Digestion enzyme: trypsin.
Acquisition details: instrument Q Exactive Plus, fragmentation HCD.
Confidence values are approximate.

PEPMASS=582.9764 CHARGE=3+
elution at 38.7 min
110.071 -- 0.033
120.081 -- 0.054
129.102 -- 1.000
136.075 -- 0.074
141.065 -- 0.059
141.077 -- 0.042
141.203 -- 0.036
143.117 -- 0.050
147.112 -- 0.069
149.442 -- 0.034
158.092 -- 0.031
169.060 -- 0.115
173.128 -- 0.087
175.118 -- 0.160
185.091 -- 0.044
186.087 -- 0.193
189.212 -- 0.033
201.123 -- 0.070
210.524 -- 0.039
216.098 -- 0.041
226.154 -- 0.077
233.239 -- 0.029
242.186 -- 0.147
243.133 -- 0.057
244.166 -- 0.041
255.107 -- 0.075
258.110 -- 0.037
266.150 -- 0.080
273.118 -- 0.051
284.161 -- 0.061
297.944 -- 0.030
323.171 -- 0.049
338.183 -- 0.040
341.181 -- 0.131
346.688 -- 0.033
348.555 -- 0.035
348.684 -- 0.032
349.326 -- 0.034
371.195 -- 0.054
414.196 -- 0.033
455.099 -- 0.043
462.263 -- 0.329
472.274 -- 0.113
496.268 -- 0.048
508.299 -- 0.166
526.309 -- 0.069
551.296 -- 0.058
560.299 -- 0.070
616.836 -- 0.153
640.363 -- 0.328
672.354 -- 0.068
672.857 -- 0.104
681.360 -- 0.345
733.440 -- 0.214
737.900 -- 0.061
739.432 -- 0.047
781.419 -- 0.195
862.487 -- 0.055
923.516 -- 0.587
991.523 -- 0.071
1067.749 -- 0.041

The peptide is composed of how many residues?
Peptide length = 15 residues.

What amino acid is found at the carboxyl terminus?
The residue is arginine (R).

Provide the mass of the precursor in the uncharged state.
Using (m/z − 1.00728) × 3, the mass is 1745.907 Da.

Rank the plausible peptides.
ANSIELQEEPKPVHR, 0.99

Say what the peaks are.
y1 175.12
y4 508.30
y6 733.44
y7 862.49
y8 991.52
y8 2+ 496.27
y9 2+ 560.30
y10 2+ 616.84
y11 2+ 681.36
y12 2+ 737.90
y13 2+ 781.42
b2 186.09
b3 273.12
y9-H2O 2+ 551.30
y11-H2O 2+ 672.35
b2-NH3 169.06
b3-H2O 255.11
a2 158.09
internal-ELQ 371.20
imm(H) 110.07
y11-H2O 2+ isotope 672.86